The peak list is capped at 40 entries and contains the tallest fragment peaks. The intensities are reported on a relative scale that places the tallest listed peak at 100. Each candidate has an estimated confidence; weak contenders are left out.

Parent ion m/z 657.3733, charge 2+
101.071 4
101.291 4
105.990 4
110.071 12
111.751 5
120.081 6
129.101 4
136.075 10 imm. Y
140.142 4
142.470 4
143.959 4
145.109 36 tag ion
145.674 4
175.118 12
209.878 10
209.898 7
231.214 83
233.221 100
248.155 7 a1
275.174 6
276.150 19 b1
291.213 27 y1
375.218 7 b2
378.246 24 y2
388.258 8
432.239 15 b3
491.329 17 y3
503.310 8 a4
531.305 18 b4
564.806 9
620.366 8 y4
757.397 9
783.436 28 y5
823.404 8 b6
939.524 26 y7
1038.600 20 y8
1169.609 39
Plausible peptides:
1) [iTRAQ4plex]-MVGVYELSK[iTRAQ4plex] (confident)
Modified residues: an iTRAQ 4-plex tag on the N-terminus and an iTRAQ 4-plex tag on K9; Error: +1.2 ppm; Matched intensity: 45%; Observed mass: 1312.732 Da

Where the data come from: Organisms in this study: Triticum aestivum and Triticum turgidum subsp. durum. Sample conditions: material: wholemeal flour (grain); extract: total extractable protein (50% 1-propanol, Tris-HCl, DTT), tryptic peptides; itraq mix: control cultivar (114, 116) and ATI-silenced line (115, 117). The digesting enzyme was trypsin. Mass spectrometer: Q Exactive HF.